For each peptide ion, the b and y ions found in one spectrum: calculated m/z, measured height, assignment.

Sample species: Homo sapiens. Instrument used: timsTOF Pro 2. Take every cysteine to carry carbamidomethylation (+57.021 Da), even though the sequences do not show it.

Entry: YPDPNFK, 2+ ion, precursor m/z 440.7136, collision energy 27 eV
<peaks>
m/z = 294.181 h = 50 label = y2
m/z = 376.150 h = 59 label = b3
m/z = 408.224 h = 34 label = y3
m/z = 505.277 h = 100 label = y4
m/z = 620.304 h = 49 label = y5
m/z = 717.357 h = 41 label = y6
</peaks>

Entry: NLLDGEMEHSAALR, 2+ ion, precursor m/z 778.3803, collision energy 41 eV
<peaks>
m/z = 341.218 h = 49 label = b3
m/z = 513.267 h = 100 label = b5
m/z = 517.309 h = 70 label = y5
m/z = 642.309 h = 67 label = b6
m/z = 654.368 h = 51 label = y6
m/z = 783.411 h = 36 label = y7
m/z = 914.451 h = 63 label = y8
m/z = 1043.494 h = 53 label = y9
m/z = 1197.521 h = 7 label = b11
m/z = 1215.542 h = 81 label = y11
m/z = 1328.626 h = 35 label = y12
</peaks>

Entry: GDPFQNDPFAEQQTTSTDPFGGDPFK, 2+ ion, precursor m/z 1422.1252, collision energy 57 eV
<peaks>
m/z = 391.234 h = 77 label = y3
m/z = 545.235 h = 58 label = b5
m/z = 774.305 h = 69 label = b7
m/z = 864.425 h = 82 label = y8
m/z = 871.358 h = 44 label = b8
m/z = 979.452 h = 100 label = y9
m/z = 1018.427 h = 87 label = b9
m/z = 1080.500 h = 58 label = y10
m/z = 1089.464 h = 65 label = b10
m/z = 1167.532 h = 63 label = y11
m/z = 1218.506 h = 17 label = b11
m/z = 1268.579 h = 44 label = y12
m/z = 1369.627 h = 63 label = y13
m/z = 1676.719 h = 33 label = b15
</peaks>

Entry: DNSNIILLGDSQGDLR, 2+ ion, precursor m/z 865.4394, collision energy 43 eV
<peaks>
m/z = 431.152 h = 70 label = b4
m/z = 544.236 h = 49 label = b5
m/z = 657.320 h = 100 label = b6
m/z = 675.342 h = 66 label = y6
m/z = 847.390 h = 57 label = y8
m/z = 940.510 h = 42 label = b9
m/z = 960.474 h = 58 label = y9
m/z = 1073.559 h = 59 label = y10
m/z = 1186.643 h = 36 label = y11
m/z = 1299.727 h = 56 label = y12
</peaks>

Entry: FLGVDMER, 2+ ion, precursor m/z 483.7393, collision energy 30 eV
<peaks>
m/z = 318.181 h = 28 label = b3
m/z = 435.202 h = 38 label = y3
m/z = 550.229 h = 44 label = y4
m/z = 649.297 h = 22 label = y5
m/z = 706.319 h = 100 label = y6
m/z = 819.403 h = 33 label = y7
</peaks>

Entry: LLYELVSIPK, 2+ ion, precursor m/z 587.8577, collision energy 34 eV
<peaks>
m/z = 390.239 h = 100 label = b3
m/z = 444.282 h = 49 label = y4
m/z = 519.281 h = 38 label = b4
m/z = 543.350 h = 64 label = y5
m/z = 632.365 h = 39 label = b5
m/z = 656.434 h = 34 label = y6
m/z = 785.477 h = 34 label = y7
m/z = 948.540 h = 89 label = y8
</peaks>

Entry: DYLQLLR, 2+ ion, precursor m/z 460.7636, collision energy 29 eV
<peaks>
m/z = 279.098 h = 44 label = b2
m/z = 288.203 h = 32 label = y2
m/z = 401.287 h = 45 label = y3
m/z = 529.346 h = 100 label = y4
m/z = 642.430 h = 83 label = y5
m/z = 805.493 h = 10 label = y6
</peaks>

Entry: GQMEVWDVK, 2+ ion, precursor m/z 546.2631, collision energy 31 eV
<peaks>
m/z = 246.181 h = 57 label = y2
m/z = 361.208 h = 54 label = y3
m/z = 446.170 h = 30 label = b4
m/z = 547.287 h = 57 label = y4
m/z = 646.356 h = 40 label = y5
m/z = 731.318 h = 37 label = b6
m/z = 775.398 h = 43 label = y6
m/z = 906.439 h = 100 label = y7
</peaks>

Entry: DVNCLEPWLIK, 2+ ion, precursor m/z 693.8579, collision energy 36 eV
<peaks>
m/z = 329.146 h = 100 label = b3
m/z = 373.281 h = 97 label = y3
m/z = 489.176 h = 46 label = b4
m/z = 559.360 h = 55 label = y4
m/z = 602.260 h = 52 label = b5
m/z = 656.413 h = 94 label = y5
m/z = 731.303 h = 51 label = b6
m/z = 785.456 h = 87 label = y6
m/z = 828.356 h = 68 label = b7
m/z = 898.540 h = 35 label = y7
m/z = 1058.570 h = 71 label = y8
m/z = 1127.519 h = 71 label = b9
m/z = 1172.613 h = 59 label = y9
</peaks>

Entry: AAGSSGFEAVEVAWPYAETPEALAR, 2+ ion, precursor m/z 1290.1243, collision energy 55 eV
<peaks>
m/z = 578.257 h = 59 label = b7
m/z = 656.373 h = 42 label = y6
m/z = 707.299 h = 100 label = b8
m/z = 757.420 h = 87 label = y7
m/z = 778.337 h = 71 label = b9
m/z = 877.405 h = 80 label = b10
m/z = 957.500 h = 43 label = y9
m/z = 1006.448 h = 20 label = b11
m/z = 1105.516 h = 45 label = b12
m/z = 1176.553 h = 44 label = b13
m/z = 1217.616 h = 70 label = y11
m/z = 1362.632 h = 8 label = b14
m/z = 1403.695 h = 47 label = y12
m/z = 1474.733 h = 25 label = y13
</peaks>

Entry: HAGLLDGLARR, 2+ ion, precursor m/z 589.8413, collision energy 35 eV
<peaks>
m/z = 402.257 h = 45 label = y3
m/z = 492.293 h = 20 label = b5
m/z = 687.390 h = 43 label = y6
m/z = 800.474 h = 54 label = y7
m/z = 970.579 h = 62 label = y9
m/z = 1041.616 h = 100 label = y10
</peaks>

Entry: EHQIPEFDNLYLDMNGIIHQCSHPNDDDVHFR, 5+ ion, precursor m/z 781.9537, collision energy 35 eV
<peaks>
m/z = 395.167 h = 25 label = b3
m/z = 459.246 h = 31 label = y3
m/z = 508.251 h = 97 label = b4
m/z = 509.223 h = 67 label = y8^2
m/z = 555.746 h = 96 label = b9^2
m/z = 557.749 h = 53 label = y9^2
m/z = 558.315 h = 48 label = y4
m/z = 612.288 h = 40 label = b10^2
m/z = 626.279 h = 24 label = y10^2
m/z = 669.795 h = 48 label = y11^2
m/z = 673.342 h = 28 label = y5
m/z = 734.347 h = 63 label = b6
m/z = 788.369 h = 28 label = y6
m/z = 881.415 h = 9 label = b7
m/z = 882.369 h = 100 label = y14^2
m/z = 903.396 h = 20 label = y7
m/z = 938.911 h = 43 label = y15^2
m/z = 996.442 h = 29 label = b8
m/z = 1017.438 h = 14 label = y8
m/z = 1080.985 h = 48 label = y18^2
m/z = 1110.485 h = 25 label = b9
m/z = 1114.491 h = 93 label = y9
m/z = 1146.505 h = 27 label = y19^2
m/z = 1204.019 h = 36 label = y20^2
m/z = 1223.569 h = 18 label = b10
m/z = 1251.550 h = 28 label = y10
</peaks>

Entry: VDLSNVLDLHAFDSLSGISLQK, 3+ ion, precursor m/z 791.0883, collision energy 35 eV
<peaks>
m/z = 328.187 h = 42 label = b3
m/z = 415.219 h = 46 label = b4
m/z = 475.287 h = 64 label = y4
m/z = 529.262 h = 45 label = b5
m/z = 645.393 h = 54 label = y6
m/z = 701.870 h = 38 label = y13^2
m/z = 732.425 h = 29 label = y7
m/z = 758.412 h = 53 label = y14^2
m/z = 815.925 h = 43 label = y15^2
m/z = 856.441 h = 65 label = b8
m/z = 872.467 h = 51 label = y16^2
m/z = 922.002 h = 73 label = y17^2
m/z = 932.541 h = 25 label = y9
m/z = 979.023 h = 45 label = y18^2
m/z = 1022.539 h = 100 label = y19^2
m/z = 1047.568 h = 32 label = y10
m/z = 1079.081 h = 69 label = y20^2
m/z = 1106.584 h = 19 label = b10
m/z = 1136.595 h = 36 label = y21^2
m/z = 1194.636 h = 36 label = y11
m/z = 1265.674 h = 30 label = y12
</peaks>